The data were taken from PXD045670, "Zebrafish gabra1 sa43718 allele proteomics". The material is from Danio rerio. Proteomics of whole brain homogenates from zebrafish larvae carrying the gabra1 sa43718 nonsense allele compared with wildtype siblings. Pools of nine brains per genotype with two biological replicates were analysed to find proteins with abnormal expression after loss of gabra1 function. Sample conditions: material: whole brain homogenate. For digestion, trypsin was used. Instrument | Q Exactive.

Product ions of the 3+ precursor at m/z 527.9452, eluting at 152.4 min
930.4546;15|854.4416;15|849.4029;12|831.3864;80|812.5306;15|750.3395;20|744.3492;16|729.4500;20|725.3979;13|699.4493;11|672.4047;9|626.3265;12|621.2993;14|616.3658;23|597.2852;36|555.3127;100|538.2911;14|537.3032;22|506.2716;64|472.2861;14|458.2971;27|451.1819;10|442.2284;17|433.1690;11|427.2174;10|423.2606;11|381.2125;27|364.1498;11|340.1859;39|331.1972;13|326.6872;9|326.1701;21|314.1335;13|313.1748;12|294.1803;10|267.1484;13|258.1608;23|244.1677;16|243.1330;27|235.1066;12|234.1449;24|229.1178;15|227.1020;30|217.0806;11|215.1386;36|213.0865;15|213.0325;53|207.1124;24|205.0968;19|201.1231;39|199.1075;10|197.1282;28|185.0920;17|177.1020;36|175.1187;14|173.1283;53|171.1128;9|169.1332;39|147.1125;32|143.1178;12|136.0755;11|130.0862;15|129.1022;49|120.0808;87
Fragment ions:
147.1125 y1 +K
234.1449 y2 +S
381.2125 y3 +F
597.2852 y5 +SE
744.3492 y6 +F
831.3864 y7 +S
930.4546 y8 +V
442.2284 b4
555.3127 b5 +I
326.6872 b6++ +P
129.1022 y1-H2O
130.0862 y1-NH3
199.1075 b2-NH3
537.3032 b5-H2O
538.2911 b5-NH3
314.1335 SPE internal
340.1859 PEI internal
364.1498 FSE internal
427.2174 SPEI internal
451.1819 SFSE internal
120.0808 F immonium
Candidate: KSPEIPVSFSEFSK
How sure: high
Mods: none; Intensity explained: 42%; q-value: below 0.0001; Protein: High mobility group box 3a (hmgb3a, F1QGP8); Taxon: Danio rerio; Observed mass: 1580.814 Da; Stretches of unproven order: K1-E4, S10-E11